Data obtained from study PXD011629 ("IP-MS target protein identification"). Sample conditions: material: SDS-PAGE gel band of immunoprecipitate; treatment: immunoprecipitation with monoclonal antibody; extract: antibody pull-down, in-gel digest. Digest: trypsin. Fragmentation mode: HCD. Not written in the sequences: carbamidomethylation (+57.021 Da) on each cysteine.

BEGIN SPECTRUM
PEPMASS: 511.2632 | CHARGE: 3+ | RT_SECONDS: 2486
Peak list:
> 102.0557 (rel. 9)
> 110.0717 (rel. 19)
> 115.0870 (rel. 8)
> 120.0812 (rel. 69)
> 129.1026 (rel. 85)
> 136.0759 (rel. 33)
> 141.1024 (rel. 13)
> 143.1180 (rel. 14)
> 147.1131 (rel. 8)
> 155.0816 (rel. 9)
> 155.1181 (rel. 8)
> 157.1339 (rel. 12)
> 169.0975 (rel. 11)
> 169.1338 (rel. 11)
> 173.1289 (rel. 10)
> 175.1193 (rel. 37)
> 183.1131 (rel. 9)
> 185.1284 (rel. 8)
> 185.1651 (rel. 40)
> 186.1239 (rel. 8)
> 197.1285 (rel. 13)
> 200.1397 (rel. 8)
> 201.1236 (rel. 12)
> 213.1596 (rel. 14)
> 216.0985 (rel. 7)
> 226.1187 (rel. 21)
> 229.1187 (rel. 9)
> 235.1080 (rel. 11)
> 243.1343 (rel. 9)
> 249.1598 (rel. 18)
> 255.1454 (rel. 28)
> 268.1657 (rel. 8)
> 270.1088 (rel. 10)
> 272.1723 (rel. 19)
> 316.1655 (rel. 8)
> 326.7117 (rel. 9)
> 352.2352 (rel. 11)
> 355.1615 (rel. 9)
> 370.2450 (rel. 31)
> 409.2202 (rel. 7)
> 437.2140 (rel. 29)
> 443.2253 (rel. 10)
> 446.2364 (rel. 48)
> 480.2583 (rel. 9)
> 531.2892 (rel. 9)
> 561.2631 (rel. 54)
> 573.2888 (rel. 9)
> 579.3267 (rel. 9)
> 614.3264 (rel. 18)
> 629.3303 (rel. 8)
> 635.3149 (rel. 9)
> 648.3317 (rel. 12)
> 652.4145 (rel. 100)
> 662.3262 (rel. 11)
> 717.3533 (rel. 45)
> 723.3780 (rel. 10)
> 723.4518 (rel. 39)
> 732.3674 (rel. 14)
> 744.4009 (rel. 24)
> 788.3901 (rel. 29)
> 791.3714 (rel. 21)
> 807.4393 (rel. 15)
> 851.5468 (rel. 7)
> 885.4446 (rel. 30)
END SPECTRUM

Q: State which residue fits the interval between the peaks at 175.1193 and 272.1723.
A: A gap of 97.0530 fits proline (P), residue mass 97.0528.

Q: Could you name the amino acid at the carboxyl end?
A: That is arginine (R).

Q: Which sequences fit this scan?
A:
  VIEASFPAGVDSSPR (prob. 99%)

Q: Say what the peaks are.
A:
- 175.1193: y1+
- 272.1723: y2+
- 446.2364: y4+
- 561.2631: y5+
- 717.3533: y7+
- 788.3901: y8+
- 885.4446: y9+
- 443.2253: y9++
- 213.1596: b2+
- 744.4009: b7+
- 255.1454: y2-NH3+
- 629.3303: b6-H2O+
- 185.1651: a2+
- 226.1187: internal PAG
- 316.1655: internal FPA
- 102.0557: imm(E)
- 120.0812: imm(F)

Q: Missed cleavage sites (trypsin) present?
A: No, none.